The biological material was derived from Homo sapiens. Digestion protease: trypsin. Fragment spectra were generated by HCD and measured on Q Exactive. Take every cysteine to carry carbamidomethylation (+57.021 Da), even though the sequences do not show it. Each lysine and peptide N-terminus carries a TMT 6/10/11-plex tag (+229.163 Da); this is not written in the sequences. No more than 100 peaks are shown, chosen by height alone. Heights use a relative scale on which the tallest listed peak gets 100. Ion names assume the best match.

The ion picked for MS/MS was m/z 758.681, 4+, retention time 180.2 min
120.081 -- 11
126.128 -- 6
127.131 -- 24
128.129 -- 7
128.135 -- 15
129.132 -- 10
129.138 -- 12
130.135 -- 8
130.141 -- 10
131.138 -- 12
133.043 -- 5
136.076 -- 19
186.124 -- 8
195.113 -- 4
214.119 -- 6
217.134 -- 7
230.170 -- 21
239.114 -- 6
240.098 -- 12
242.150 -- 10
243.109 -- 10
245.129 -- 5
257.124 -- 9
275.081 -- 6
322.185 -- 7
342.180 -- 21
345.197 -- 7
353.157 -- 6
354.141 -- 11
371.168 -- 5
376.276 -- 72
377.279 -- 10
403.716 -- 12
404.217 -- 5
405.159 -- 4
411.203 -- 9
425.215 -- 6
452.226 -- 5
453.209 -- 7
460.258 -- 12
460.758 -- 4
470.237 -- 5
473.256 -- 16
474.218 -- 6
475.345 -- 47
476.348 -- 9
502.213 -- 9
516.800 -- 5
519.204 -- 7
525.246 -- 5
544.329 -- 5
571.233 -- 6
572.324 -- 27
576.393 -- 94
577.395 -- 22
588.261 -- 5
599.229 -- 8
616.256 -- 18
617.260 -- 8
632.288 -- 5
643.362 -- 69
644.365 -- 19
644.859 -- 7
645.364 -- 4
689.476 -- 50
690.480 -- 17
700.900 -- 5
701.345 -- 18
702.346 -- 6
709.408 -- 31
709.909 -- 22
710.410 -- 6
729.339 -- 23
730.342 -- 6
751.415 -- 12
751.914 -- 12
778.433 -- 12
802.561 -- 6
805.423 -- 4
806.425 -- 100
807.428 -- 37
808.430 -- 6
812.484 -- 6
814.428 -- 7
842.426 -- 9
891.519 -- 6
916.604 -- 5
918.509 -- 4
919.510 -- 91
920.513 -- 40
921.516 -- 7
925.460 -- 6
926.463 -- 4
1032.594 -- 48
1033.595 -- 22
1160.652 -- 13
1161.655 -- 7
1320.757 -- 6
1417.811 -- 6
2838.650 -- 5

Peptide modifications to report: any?
None.

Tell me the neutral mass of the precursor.
Mass (neutral) 3030.695 Da, computed as (m/z − 1.00728) × 4.

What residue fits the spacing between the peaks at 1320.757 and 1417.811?
Here the gap is 97.054, a match for proline (P) with its residue mass of 97.053.

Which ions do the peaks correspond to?
120.081 imm. F, 126.128 reporter ion, 127.131 reporter ion, 128.129 reporter ion, 128.135 reporter ion, 129.132 reporter ion, 129.138 reporter ion, 130.135 reporter ion, 130.141 reporter ion, 131.138 reporter ion, 133.043 imm. C(cam), 136.076 imm. Y, 186.124 internal NV-CO, 195.113 internal PP, 214.119 internal NV, 217.134 internal PF-CO, 230.170 whole tag, 242.150 internal IQ, 243.109 internal QN, 245.129 internal PF, 257.124 internal QQ, 275.081 internal CN, 342.180 internal QNV, 345.197 b1, 371.168 internal QQN, 376.276 y1, 377.279 y1+i, 405.159 internal PFC, 470.237 internal QQNV, 473.256 b2, 475.345 y2, 476.348 y2+i, 502.213 internal PPFC, 519.204 internal PFCN, 544.329 a3, 572.324 b3, 576.393 y3, 577.395 y3+i, 616.256 internal PPFCN, 617.260 internal PPFCN+i, 632.288 internal PFCNL, 643.362 b4, 644.365 b4+i, 645.364 b4+2i, 689.476 y4, 690.480 y4+i, 700.900 y10-NH3^2, 709.408 y10^2, 709.909 y10^2+i, 710.410 y10^2+2i, 729.339 internal PPFCNL, 730.342 internal PPFCNL+i, 778.433 a5, 802.561 y5, 806.425 b5, 807.428 b5+i, 808.430 b5+2i, 891.519 a6, 916.604 y6, 919.510 b6, 920.513 b6+i, 921.516 b6+2i, 1032.594 b7, 1033.595 b7+i, 1160.652 b8, 1161.655 b8+i, 1320.757 y9, 1417.811 y10

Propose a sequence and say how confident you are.
- DQVAYLIQQNVIPPFCNLLTVK: 0.99

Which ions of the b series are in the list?
b1, b2, b3, b4, b5, b6, b7 and b8.

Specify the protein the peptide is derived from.
Importin subunit alpha-3 (KPNA4, O00629), residues 402 to 423.

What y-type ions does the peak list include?
y1, y2, y3, y4, y5, y6, y9 and y10.